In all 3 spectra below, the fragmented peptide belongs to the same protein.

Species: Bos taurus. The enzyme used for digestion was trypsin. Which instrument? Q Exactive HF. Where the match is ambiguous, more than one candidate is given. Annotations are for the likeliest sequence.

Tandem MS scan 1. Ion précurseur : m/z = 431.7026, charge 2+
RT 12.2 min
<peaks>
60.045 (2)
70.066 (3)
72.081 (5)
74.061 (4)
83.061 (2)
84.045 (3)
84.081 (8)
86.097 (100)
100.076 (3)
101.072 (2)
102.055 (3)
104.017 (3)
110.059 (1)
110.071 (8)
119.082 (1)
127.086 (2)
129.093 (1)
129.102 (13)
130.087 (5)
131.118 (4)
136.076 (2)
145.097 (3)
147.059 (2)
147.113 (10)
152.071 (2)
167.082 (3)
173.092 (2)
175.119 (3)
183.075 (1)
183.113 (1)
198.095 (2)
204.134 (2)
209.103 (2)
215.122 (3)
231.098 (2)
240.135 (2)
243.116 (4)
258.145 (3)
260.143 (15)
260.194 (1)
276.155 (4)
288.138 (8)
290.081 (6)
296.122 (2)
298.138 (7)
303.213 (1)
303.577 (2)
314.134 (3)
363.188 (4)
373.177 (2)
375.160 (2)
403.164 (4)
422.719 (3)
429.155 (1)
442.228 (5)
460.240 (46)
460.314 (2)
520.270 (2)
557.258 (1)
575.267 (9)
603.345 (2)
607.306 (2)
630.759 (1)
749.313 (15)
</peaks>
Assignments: 60.045 = imm. S, 70.066 = imm. P, 84.045 = imm. E-18, 84.081 = imm. K-17, 86.097 = imm. L/I, 102.055 = imm. E, 129.102 = y1-18, 130.087 = y1-17, 147.113 = y1, 258.145 = y2-18, 260.143 = a2, 276.155 = y2, 288.138 = b2, 290.081 = internal C(pam)D, 296.122 = internal PSE-18, 314.134 = internal PSE, 363.188 = y3, 375.160 = y6(2+), 403.164 = b3, 442.228 = y4-18, 460.240 = y4, 557.258 = y5-18, 575.267 = y5, 749.313 = y6
Best match: LC(pam)DPSEK, probability 99%

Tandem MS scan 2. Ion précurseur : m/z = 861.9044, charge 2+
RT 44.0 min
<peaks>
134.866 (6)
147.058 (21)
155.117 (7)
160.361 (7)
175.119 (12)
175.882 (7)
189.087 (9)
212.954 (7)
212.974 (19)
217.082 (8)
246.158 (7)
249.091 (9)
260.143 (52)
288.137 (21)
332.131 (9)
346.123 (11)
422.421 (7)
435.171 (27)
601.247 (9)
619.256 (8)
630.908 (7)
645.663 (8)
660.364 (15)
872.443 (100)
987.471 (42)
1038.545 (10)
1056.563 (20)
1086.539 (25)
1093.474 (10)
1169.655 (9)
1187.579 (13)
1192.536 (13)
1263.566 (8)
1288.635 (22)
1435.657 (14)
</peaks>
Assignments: 147.058 = a1, 175.119 = y1, 189.087 = internal DT-28, 217.082 = internal DT, 249.091 = internal M(ox)T, 260.143 = a2, 288.137 = b2, 435.171 = b3, 619.256 = b5-18, 660.364 = y6, 872.443 = y8, 987.471 = y9, 1086.539 = y10, 1187.579 = y11, 1288.635 = y12, 1435.657 = y13
Best match: C(pam)IM(ox)TTVDPDTGVIDR, probability 99%

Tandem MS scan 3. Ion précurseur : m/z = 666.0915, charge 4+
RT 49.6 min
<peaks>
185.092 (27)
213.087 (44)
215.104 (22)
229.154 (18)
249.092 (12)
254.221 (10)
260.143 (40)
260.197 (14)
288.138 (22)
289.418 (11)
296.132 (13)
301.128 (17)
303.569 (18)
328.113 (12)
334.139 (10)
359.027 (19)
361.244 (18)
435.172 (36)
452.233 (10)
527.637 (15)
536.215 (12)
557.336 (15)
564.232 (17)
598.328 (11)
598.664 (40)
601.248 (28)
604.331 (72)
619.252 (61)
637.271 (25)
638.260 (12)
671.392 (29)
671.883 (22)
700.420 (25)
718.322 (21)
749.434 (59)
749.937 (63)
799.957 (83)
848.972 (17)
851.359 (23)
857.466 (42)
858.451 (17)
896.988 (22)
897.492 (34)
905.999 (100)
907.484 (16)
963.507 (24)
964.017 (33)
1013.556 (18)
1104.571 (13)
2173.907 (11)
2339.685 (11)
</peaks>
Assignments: 185.092 = internal DP-28, 213.087 = internal DP, 215.104 = internal VD, 249.092 = internal M(ox)T, 260.143 = a2, 260.197 = y2, 288.138 = b2, 328.113 = internal DPD, 361.244 = y3, 435.172 = b3, 536.215 = b4, 557.336 = y9(2+), 604.331 = y16(3+), 619.252 = b5-18, 637.271 = b5, 671.392 = y11(2+), 700.420 = y6, 718.322 = b6-18, 749.434 = y13(2+), 749.937 = y13(2+)+i, 799.957 = y14(2+), 848.972 = y15-17(2+), 851.359 = b7, 857.466 = y15(2+), 896.988 = y16-18(2+), 897.492 = y16-17(2+), 905.999 = y16(2+), 963.507 = y17(2+), 964.017 = y17(2+)+i
Best match: C(pam)IM(ox)TTVDPDTGVIDRKEPLETLK, probability 99%

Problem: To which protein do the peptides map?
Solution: Mitochondrial amidoxime reducing component 2 (MTARC2, Q1LZH1).

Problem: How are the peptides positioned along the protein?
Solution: CIMTTVDPDTGVIDR (272-286), CIMTTVDPDTGVIDRKEPLETLK (272-294), LCDPSEK (298-304).

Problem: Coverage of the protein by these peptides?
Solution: 9% (30 of 336 residues).